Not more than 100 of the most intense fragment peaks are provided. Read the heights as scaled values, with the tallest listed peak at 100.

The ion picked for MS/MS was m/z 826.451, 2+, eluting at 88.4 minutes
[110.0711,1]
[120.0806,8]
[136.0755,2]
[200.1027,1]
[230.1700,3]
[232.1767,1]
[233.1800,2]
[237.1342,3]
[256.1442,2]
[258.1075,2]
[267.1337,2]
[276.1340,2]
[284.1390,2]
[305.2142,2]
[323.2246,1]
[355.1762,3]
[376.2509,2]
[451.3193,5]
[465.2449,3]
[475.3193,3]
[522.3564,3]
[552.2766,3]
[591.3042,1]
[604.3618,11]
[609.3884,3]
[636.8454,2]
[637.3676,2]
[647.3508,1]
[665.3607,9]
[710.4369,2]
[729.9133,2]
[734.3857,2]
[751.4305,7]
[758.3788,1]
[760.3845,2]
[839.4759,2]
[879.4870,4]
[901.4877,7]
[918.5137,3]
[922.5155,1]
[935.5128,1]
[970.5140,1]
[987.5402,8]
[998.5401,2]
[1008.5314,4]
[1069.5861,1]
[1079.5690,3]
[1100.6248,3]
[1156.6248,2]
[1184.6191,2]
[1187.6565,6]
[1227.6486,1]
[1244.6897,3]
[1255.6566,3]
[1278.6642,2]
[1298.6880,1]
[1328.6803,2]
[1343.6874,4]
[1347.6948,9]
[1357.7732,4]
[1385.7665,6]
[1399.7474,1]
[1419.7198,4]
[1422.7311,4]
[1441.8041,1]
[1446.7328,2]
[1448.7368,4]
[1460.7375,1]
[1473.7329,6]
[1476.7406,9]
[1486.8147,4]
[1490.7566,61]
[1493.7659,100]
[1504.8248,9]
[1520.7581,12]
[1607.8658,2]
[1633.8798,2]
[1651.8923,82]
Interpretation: [TMTpro]-C[Carbamidomethyl]SLPRPWALTF [secure, 99%]
PTMs: a TMTpro tag on the N-terminus and carbamidomethylation on C1; Molecular formula: C71[13C]7H119N17[15N]2O18S; Monoisotopic mass: 1650.8877 Da; Protein: Fructose-bisphosphate aldolase C (Aldoc, P09117); Order not fixed by the main ion series: P4-R5, P6-A8
Interpreted peaks: 120.0806 is Imm-F; 267.1337 is y2; 305.2142 is whole tag; 465.2449 is b1; 552.2766 is b2; 636.8454 is b8^2; 637.3676 is a3; 647.3508 is b3-18; 665.3607 is b3; 734.3857 is y6; 901.4877 is b5-17; 918.5137 is b5; 970.5140 is y8-17; 987.5402 is y8; 998.5401 is b6-17; 1100.6248 is y9; 1184.6191 is b7-17; 1187.6565 is y10; 1255.6566 is b8-17; 1357.7732 is a9; 1385.7665 is b9; 1486.8147 is b10; 1651.8923 is prec

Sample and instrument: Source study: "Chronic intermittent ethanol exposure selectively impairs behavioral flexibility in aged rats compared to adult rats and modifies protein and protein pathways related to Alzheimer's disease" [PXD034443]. The sample was prepared from Rattus norvegicus. Sample conditions: material: hippocampus; time: aged (70 weeks old at start); tmt mix: ethanol gavage and water gavage rats; fraction: 19. Digest: trypsin. The experiment used Q Exactive HF as its mass spectrometer.